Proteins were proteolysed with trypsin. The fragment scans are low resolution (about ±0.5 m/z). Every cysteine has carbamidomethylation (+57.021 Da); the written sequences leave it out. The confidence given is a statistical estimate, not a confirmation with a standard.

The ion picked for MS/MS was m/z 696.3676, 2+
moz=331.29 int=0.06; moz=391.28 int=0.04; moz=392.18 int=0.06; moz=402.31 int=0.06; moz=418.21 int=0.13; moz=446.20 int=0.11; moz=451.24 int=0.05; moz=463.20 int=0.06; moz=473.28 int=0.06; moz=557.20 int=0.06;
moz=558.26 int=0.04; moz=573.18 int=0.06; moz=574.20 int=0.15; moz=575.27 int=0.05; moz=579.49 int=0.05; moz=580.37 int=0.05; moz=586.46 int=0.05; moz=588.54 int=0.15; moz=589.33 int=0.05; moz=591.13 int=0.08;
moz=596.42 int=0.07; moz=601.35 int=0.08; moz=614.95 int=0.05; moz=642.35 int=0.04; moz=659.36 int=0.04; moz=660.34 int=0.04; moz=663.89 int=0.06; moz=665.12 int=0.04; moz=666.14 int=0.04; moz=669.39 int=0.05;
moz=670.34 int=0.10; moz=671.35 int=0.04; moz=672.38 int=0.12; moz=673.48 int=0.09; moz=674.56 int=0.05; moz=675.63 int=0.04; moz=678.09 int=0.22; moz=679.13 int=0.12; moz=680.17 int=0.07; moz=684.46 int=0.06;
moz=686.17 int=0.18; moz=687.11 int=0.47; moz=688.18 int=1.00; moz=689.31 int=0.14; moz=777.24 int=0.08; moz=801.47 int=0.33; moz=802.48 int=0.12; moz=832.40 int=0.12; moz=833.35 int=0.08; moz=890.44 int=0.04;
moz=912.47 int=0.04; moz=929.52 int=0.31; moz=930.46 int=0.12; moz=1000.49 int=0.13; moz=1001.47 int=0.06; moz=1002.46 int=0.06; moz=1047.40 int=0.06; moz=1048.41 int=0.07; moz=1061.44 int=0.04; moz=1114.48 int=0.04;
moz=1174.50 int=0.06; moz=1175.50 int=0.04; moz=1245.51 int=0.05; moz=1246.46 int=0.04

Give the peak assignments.
parent-H2O 2+ (687.11), y8 (801.47), y9 (929.52), b7-H2O (686.17), b6-NH3 (574.20), y10 (1000.49), y8 M+1 (802.48), y9 M+1 (930.46), b5-NH3 (446.20), y7-H2O (670.34), b6 (591.13), y6 (601.35), y4 (402.31), y5 (473.28), b12 (1174.50), b6-H2O (573.18), y3 (331.29), b5 (463.20), b4 (392.18), y10 M+1 (1001.47), b6-NH3 M+1 (575.27), b13 (1245.51), b11 (1061.44), y9-NH3 (912.47), y11 (1114.48), b13 M+1 (1246.46), b12 M+1 (1175.50)

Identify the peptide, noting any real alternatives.
YGGNAQISQAALAK
Confidence in the match: secure, 99%